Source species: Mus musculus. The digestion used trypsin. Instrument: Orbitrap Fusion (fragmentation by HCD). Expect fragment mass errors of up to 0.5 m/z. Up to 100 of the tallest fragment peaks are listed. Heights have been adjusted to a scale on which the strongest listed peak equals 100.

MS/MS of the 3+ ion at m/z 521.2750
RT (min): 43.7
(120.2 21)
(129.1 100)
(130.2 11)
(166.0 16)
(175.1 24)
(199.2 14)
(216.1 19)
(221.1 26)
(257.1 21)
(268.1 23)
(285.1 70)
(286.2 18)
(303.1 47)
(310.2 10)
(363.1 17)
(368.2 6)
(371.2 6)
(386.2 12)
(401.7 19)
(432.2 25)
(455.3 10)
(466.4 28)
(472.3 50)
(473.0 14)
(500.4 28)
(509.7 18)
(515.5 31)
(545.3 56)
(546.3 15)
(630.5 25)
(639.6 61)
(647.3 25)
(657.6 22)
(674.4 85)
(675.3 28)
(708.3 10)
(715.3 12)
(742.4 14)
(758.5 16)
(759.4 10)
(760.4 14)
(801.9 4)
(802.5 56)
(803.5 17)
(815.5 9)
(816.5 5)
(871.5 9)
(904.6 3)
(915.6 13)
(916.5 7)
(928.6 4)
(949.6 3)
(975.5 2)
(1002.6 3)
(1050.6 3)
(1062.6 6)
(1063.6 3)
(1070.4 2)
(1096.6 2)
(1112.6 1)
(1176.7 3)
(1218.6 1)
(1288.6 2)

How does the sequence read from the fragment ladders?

The precursor at m/z 521.2750 with charge 3+ has a neutral mass of 1560.803 Da.

The y series is read from the C-terminus and starts from water plus a proton (19.018):
y1 175.1: +156.1 = R
y2 303.1: +128.0 = K/Q
y3 432.2: +129.1 = E
y4 545.3: +113.1 = L/I
y5 674.4: +129.1 = E
y6 802.5: +128.1 = K/Q
y7 915.6: +113.1 = L/I
y8 1062.6: +147.0 = F
y9 1176.7: +114.1 = N
What is left from the last y ion to MH+: 385.1 = residues not identified by this step

b ions in order from the N-terminus, measured from a proton (1.007):
b2 285.1: +284.1 = possibly F + H, or H + M(+15.99), or K/Q + R (order not shown)
b3 386.2: +101.1 = T
b5 647.3: +261.1 = possibly F + N, or M(+15.99) + N (order not shown)
b6 760.4: +113.1 = L/I

These singly charged ions give only part of the sequence: (284.1 Da)TNFL(K/Q)ELE(K/Q)R. L stands for leucine or isoleucine, which have the same mass.

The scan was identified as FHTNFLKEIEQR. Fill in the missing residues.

- FH: calculated 284.127, observed 284.1
Total: 1560.805 Da calculated, 1560.803 Da from the precursor.

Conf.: 99%
Ions assigned: 175.1 -> y1 | 257.1 -> a2 | 285.1 -> b2 | 303.1 -> y2 | 368.2 -> b3-H2O | 386.2 -> b3 | 401.7 -> y6(2+) | 432.2 -> y3 | 472.3 -> y11(3+) | 500.4 -> b8-H2O(2+) or b4 | 509.7 -> b8(2+) | 515.5 -> prec-H2O(3+) | 545.3 -> y4 | 546.3 -> y4 isotope | 630.5 -> b10(2+) or y10-H2O(2+) | 639.6 -> y10(2+) | 647.3 -> b5 | 674.4 -> y5 | 675.3 -> y5 isotope | 708.3 -> y11(2+) | 742.4 -> b6-H2O | 760.4 -> b6 | 802.5 -> y6 | 803.5 -> y6 isotope | 915.6 -> y7 | 916.5 -> y7 isotope | 1062.6 -> y8 | 1063.6 -> y8 isotope | 1112.6 -> b9-H2O | 1176.7 -> y9